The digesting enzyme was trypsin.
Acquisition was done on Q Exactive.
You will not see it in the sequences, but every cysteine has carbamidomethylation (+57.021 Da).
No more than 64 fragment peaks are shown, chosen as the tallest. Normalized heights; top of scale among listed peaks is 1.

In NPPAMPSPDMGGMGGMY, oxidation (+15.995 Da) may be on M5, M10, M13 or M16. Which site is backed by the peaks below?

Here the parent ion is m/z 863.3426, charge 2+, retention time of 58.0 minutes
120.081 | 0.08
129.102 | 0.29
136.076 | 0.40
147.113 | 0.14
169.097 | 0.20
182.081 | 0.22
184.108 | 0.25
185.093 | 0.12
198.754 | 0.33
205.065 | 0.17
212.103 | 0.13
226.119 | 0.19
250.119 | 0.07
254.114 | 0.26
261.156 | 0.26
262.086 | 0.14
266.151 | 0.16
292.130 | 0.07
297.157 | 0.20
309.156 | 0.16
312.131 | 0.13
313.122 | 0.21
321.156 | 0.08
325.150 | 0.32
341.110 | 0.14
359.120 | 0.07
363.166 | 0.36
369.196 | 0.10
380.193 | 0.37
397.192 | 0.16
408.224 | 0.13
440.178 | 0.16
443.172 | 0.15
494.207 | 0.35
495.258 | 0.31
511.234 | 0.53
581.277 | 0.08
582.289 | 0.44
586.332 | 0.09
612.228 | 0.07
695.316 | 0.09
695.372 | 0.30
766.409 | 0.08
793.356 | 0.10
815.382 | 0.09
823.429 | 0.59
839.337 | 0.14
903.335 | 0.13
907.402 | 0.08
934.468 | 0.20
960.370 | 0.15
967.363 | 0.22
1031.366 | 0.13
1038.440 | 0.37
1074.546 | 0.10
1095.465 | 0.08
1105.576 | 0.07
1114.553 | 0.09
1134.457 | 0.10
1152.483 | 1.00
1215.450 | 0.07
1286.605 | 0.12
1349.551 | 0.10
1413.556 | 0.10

The modification is located at M13, i.e. NPPAMPSPDMGGM[Oxidation]GGMY. Fits M13, not M10: b10 at 1038.440, b11 at 1095.465 and b12 at 1152.483. The assignment to M13 agrees with y2 at 313.122 and b15 at 1413.556, while the assignment to M16 does not. M13 fits b5 at 511.234, b10 at 1038.440 and b12 at 1152.483; the alternative, M5, fails to.

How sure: confident, 98%
Ions assigned: 136.08 immonium Y | 169.10 int PA | 182.08 y1 | 184.11 a2 | 185.09 int PS | 205.07 int GM[Oxidation] | 212.10 b2 | 262.09 int GGM[Oxidation] | 266.15 int PPA | 292.13 b3-NH3 | 309.16 b3 | 313.12 y2 | 363.17 b4-NH3 | 380.19 b4 | 397.19 int PPAM | 494.21 b5-NH3 | 511.23 b5 | 581.28 int PPAMPS | 695.32 b7 | 907.40 b9 | 967.36 y10-CH4SO | 1031.37 y10 | 1038.44 b10 | 1095.47 b11 | 1152.48 b12 | 1215.45 y12 | 1413.56 b15